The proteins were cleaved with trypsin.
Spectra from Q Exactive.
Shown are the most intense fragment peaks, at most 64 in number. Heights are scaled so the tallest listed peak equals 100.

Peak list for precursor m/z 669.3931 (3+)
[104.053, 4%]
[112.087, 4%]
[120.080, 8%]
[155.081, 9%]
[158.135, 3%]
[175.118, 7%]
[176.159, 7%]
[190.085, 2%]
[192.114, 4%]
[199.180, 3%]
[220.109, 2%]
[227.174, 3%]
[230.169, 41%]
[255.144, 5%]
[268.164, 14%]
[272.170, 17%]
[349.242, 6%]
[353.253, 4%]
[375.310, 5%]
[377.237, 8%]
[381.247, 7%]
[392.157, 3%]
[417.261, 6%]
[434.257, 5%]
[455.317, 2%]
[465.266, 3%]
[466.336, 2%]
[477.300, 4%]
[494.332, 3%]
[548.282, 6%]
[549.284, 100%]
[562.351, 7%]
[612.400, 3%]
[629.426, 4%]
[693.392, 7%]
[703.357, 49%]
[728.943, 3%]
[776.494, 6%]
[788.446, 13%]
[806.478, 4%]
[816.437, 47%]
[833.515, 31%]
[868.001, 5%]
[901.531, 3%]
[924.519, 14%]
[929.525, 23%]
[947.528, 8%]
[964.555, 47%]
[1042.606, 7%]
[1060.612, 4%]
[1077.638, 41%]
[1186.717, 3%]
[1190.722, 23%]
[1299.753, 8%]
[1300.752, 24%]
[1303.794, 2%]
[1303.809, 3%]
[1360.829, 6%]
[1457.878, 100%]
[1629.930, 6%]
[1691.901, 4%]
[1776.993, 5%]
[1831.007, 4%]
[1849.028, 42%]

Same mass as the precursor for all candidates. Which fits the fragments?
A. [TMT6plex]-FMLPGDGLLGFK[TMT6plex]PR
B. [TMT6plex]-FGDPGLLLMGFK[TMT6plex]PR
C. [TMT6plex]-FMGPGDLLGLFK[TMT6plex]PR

Candidate B: [TMT6plex]-FGDPGLLLMGFK[TMT6plex]PR. The b and y ion matches total 9 for A, 21 for B and 7 for C.

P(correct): 0.99
Peak annotations:
104.05 imm(M)
112.09 imm(R-NH3)
120.08 imm(F)
155.08 int(PG)
175.12 y1
199.18 int(LL-CO)
227.17 int(LL)
230.17 whole tag
255.14 y2-NH3
268.16 int(PGL)
272.17 y2
349.24 a1
377.24 b1
381.25 int(PGLL)
417.26 y5²⁺
434.26 b2
455.32 int(K[TMT6plex]P)
494.33 int(PGLLL)
549.28 b3
562.35 int(GFK[TMT6plex])
612.40 y3-NH3
629.43 y3
693.39 int(MGFK[TMT6plex])
703.36 b5
776.49 y4
788.45 a6
816.44 b6
833.52 y5
868.00 b12²⁺
901.53 a7
929.53 b7
947.53 y6-NH3
964.56 y6
1042.61 b8
1060.61 y7-NH3
1077.64 y7
1190.72 y8
1303.81 y9
1360.83 y10
1457.88 y11
1629.93 y13